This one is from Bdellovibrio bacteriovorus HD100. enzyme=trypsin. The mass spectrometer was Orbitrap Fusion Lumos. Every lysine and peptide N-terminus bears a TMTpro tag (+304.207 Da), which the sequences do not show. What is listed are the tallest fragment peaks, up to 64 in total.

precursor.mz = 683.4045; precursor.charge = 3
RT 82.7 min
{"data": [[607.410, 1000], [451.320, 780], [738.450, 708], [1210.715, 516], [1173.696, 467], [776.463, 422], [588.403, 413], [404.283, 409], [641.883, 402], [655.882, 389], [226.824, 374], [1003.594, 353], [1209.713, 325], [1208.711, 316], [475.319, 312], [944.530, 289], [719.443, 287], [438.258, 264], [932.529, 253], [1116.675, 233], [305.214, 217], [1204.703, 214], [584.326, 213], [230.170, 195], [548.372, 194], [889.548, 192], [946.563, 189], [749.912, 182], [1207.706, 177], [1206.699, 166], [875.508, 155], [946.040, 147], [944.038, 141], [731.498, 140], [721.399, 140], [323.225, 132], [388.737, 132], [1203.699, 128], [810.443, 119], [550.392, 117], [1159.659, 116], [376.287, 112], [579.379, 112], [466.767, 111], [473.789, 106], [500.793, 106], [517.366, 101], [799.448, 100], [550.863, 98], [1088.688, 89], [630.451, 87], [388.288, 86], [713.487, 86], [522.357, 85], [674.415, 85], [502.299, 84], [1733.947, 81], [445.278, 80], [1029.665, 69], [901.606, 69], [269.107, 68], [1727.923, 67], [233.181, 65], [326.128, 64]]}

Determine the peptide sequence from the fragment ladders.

The precursor m/z of 683.4045 at charge 3+ translates to a neutral mass of 2047.192 Da.

y series (read from the C-terminus; start 19.018, water plus a proton):
y1 451.320: +432.302 = K(+304.21)
y2 550.392: +99.072 = V
y3 607.410: +57.018 = G
y4 738.450: +131.040 = M
y5 875.508: +137.058 = H
y6 932.529: +57.021 = G
y(n) 1159.659: +227.130 = perhaps A + R, or L/I + N, or Q + V (order unknown)
Subtracting the last y ion from MH+: 888.54 = an open gap

Beginning at a proton (1.007), read the b ions from the N-terminus:
b1 404.283: +403.276 = V with the terminal +304.21
b2 475.319: +71.036 = A
b3 588.403: +113.084 = L/I
b4 719.443: +131.040 = M
b5 776.463: +57.020 = G
b6 889.548: +113.085 = L/I
b7 946.563: +57.015 = G
b8 1003.594: +57.031 = G
b9 1116.675: +113.081 = L/I
b10 1173.696: +57.021 = G

The matching peptide is VAIMGLGGLGHMGVK; 2047.193 Da is its calculated mass. Telling L from I takes more than these masses.

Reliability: 0.99
Fragment ions:
269.107,internal-HM
305.214,cleaved tag
326.128,internal-GHM
376.287,a1
404.283,b1
438.258,y5^2
451.320,y1
466.767,y6^2
475.319,b2
550.392,y2
588.403,b3
607.410,y3
655.882,b11^2
719.443,b4
721.399,b12^2
738.450,y4
749.912,b13^2
776.463,b5
799.448,b14^2
875.508,y5
889.548,b6
932.529,y6
946.563,b7
1003.594,b8
1088.688,a9
1116.675,b9
1159.659,y9
1173.696,b10